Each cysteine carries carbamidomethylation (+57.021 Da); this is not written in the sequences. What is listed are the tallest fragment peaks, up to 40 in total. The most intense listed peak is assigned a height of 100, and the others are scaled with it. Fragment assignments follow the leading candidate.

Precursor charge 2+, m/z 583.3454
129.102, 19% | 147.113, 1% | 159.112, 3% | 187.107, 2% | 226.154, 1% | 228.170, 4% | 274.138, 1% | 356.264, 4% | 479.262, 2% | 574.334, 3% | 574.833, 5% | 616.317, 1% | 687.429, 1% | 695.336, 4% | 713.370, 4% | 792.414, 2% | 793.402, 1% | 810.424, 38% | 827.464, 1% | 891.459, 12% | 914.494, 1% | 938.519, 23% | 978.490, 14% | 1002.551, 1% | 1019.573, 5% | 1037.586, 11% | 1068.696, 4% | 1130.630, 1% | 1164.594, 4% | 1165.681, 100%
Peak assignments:
129.102 y(1)-H2O
147.113 y(1)
228.170 b(2)
356.264 b(3)
479.262 y(4)
574.334 prec-H2O++
574.833 prec-NH3++
616.317 y(5)
687.429 b(6)
713.370 y(6)
793.402 y(7)-NH3
810.424 y(7)
938.519 y(8)
1002.551 b(9)-NH3
1019.573 b(9)
1037.586 y(9)
1165.681 prec
What it could be: {"KVKPPHGFQK": "99%"}
Molecular formula: C55H88N16O12
Monoisotopic mass: 1164.6768 Da
Precursor mass error: -0.4 ppm
Backbone bonds with an ion: 7 of 9
Protein match: Lethal(3)malignant brain tumor-like protein 3 (L3MBTL3, Q96JM7)
Location: 468-477
Protein's organism: Homo sapiens
Residues the ladder does not order: G7-Q9

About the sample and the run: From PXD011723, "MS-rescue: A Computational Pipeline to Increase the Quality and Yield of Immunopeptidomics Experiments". The sample material stems from Homo sapiens. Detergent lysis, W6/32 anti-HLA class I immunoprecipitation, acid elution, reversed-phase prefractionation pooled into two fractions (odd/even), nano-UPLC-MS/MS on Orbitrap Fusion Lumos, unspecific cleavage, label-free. Sample preparation did not include digestion with a protease. Mass spectrometer: Orbitrap Fusion Lumos.